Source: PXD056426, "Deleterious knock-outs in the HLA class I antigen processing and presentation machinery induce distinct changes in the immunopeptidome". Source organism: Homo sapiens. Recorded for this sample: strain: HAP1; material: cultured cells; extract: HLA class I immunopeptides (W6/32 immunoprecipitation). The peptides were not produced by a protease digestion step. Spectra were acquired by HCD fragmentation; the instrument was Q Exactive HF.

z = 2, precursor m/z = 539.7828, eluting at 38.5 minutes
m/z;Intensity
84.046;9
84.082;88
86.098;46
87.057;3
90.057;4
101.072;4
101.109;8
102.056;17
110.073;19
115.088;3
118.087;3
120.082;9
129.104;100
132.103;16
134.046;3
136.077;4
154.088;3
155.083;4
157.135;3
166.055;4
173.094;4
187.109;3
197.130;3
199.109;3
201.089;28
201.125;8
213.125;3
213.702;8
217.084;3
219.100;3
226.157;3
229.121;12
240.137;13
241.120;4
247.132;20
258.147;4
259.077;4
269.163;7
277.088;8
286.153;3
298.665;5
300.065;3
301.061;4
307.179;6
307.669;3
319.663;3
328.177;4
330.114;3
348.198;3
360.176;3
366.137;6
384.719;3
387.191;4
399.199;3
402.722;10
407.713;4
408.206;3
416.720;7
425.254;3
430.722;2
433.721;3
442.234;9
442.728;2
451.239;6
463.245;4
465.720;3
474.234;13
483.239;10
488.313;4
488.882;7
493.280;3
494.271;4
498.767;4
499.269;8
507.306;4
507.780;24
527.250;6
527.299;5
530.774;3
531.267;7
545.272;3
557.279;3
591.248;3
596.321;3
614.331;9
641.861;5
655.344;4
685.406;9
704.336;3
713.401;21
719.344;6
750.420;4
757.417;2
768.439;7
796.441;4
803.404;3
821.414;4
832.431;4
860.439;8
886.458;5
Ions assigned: 132.103 y1, 247.132 y2, 488.313 y4, 821.414 y7, 258.147 b2, 387.191 b3, 591.248 b5, 719.344 b6, 360.176 b6 2+, 832.431 b7, 416.720 b7 2+, 474.234 b8 2+, 229.121 y2-H2O, 757.417 y7-CH4SO, 803.404 y7-H2O, 886.458 y8-CH4SO, 240.137 b2-H2O, 241.120 b2-NH3, 527.250 b5-CH4SO, 655.344 b6-CH4SO, 768.439 b7-CH4SO, 407.713 b7-H2O 2+, 408.206 b7-NH3 2+, 465.720 b8-NH3 2+, 101.109 a1, 507.780 prec-CH4SO 2+, 530.774 prec-H2O 2+, 531.267 prec-NH3 2+, 84.046 immonium E-H2O, 84.082 immonium K-NH3, 86.098 immonium L/I, 102.056 immonium E
Possible sequences:
* KEEGM[Oxidation]KIDL (99%)
Modified residues: oxidation on M5; Calculated monoisotopic mass: 1077.5376 Da; Intensity explained: 44%; Cleavages seen: 6 of 8; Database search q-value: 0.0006; From protein: N-lysine methyltransferase KMT5A (KMT5A, Q9NQR1); Protein's organism: Homo sapiens; Order not fixed by the main ion series: K1-E2, G4-M5